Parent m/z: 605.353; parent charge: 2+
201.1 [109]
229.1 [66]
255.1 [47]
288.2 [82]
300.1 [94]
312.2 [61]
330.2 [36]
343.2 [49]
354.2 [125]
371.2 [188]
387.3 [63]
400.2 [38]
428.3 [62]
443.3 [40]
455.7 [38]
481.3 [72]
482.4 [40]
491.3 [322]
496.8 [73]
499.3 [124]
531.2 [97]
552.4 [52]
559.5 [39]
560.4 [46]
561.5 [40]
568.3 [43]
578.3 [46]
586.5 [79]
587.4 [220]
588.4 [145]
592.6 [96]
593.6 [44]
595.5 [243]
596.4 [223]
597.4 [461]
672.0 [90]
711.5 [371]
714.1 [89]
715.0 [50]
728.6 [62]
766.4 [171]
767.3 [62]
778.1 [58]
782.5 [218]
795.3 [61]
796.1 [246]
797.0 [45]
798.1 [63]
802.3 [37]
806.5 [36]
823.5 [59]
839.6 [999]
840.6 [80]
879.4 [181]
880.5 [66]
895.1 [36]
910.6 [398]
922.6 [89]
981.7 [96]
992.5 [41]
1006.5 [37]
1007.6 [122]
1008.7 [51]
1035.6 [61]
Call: N(+0.98)LAAGANPIVLR, probability 98%
Formula: C53H92N16O16 | Theoretical neutral mass: 1208.6877 Da | Explained intensity: 56% | Bonds covered: 9 of 11 | Measured neutral mass: 1208.691 Da | Stretches of unproven order: N1-L2, P8-I9
Peaks accounted for:
a(2)	201.1
b(2)	229.1
y(2)	288.2
b(3)	300.1
a(4)	343.2
b(4)-NH3	354.2
b(4)	371.2
y(3)	387.3
a(5)	400.2
b(5)	428.3
b(6)-H2O	481.3
y(10)++	491.3
b(6)	499.3
y(5)	597.4
y(6)	711.5
y(7)	782.5
b(9)-NH3	806.5
b(9)	823.5
y(8)	839.6
y(8) 13C	840.6
y(9)	910.6
b(10)	922.6
y(10)	981.7
b(11)	1035.6

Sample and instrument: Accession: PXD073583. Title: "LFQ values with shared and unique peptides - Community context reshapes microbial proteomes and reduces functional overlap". Recorded for this sample: medium: YCFA medium. Cleaved with trypsin. Fragmented by CID. Fragment masses are of low resolution, good to about 0.5 m/z.